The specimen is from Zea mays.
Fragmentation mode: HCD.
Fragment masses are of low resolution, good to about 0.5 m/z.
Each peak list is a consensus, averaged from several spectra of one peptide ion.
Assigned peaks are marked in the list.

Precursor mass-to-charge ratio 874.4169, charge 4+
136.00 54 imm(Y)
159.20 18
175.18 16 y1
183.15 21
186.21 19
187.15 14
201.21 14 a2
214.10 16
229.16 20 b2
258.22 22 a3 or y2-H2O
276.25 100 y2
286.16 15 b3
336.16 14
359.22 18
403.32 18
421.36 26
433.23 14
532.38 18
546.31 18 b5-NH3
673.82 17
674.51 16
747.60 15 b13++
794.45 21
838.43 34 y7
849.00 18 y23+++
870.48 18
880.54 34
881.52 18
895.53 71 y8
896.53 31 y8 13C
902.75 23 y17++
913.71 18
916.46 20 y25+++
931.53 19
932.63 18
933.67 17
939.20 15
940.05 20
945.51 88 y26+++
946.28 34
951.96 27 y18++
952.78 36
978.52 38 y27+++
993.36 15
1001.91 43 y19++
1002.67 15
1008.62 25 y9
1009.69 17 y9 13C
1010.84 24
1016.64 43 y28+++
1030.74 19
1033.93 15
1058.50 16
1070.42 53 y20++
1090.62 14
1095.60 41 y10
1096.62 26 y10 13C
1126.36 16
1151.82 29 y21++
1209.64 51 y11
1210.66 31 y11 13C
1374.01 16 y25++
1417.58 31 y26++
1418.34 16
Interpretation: LN[Deamidated]GYNVSSDELYHVVEASGLHNSLGGYLNDTR
Confidence: 99%
Chemical formula: C151H228N42O54; From protein: Acyclic sesquiterpene synthase (TPS1, Q84ZW8)